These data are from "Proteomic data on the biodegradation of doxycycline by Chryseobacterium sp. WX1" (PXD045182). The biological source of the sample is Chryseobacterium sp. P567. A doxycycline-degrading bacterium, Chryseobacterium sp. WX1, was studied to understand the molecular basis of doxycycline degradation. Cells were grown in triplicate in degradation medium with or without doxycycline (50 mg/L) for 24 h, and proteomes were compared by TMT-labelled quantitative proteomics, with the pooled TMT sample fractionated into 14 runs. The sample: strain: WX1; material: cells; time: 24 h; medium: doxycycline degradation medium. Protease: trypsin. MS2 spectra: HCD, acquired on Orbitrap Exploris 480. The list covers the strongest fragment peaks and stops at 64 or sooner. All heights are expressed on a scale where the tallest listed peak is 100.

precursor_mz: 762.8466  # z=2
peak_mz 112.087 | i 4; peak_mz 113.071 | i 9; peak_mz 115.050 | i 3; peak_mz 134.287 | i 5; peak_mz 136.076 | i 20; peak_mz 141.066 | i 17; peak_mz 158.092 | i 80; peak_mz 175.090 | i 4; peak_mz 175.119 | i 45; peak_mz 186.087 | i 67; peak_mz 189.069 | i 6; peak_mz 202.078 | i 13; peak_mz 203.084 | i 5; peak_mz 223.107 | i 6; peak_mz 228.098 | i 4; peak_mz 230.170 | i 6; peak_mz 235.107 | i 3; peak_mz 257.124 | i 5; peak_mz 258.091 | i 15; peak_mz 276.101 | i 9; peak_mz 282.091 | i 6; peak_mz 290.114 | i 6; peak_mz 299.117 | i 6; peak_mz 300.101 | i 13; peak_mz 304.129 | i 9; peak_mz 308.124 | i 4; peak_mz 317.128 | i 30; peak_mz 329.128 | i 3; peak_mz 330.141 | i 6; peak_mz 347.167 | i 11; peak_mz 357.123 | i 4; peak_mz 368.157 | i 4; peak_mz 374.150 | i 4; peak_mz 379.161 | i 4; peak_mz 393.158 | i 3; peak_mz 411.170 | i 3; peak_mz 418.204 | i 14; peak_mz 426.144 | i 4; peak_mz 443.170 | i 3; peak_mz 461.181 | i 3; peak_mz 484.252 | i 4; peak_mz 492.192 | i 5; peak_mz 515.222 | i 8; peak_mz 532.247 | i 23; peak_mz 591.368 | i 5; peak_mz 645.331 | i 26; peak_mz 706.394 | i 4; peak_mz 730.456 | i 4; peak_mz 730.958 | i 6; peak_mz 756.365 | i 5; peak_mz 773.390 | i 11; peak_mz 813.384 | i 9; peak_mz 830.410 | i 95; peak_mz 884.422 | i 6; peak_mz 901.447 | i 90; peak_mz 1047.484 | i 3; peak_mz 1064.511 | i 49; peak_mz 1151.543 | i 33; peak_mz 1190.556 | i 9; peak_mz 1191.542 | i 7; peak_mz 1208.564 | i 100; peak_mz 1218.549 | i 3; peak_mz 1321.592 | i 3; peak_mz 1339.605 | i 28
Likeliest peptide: NAMGSYAGQLNAGDR (confidence 99%)
Formula: C61H97N21O23S
Calculated mass: 1523.6787 Da
Error: -0.0 ppm
Share of listed intensity explained: 87%
Bond coverage: 12 of 14
Measured neutral mass: 1523.679 Da
Peaks accounted for: 175.119 is y1, 347.167 is y3, 418.204 is y4, 532.247 is y5, 645.331 is y6, 773.390 is y7, 830.410 is y8, 901.447 is y9, 1064.511 is y10, 1151.543 is y11, 1208.564 is y12, 1339.605 is y13, 186.087 is b2, 317.128 is b3, 374.150 is b4, 461.181 is b5, 330.141 is y3-NH3, 515.222 is y5-NH3, 756.365 is y7-NH3, 813.384 is y8-NH3, 884.422 is y9-NH3, 1047.484 is y10-NH3, 1190.556 is y12-H2O, 1191.542 is y12-NH3, 1321.592 is y13-H2O, 299.117 is b3-H2O, 300.101 is b3-NH3, 357.123 is b4-NH3, 443.170 is b5-H2O, 158.092 is a2, 175.090 is internal AM-CO, 189.069 is internal MG, 203.084 is internal AM, 235.107 is internal YA, 257.124 is internal AGQ, 258.091 is internal MGS-H2O, 276.101 is internal MGS, 290.114 is internal GSY-H2O, 308.124 is internal GSY, 379.161 is internal GSYA, 112.087 is Imm-R-NH3, 136.076 is Imm-Y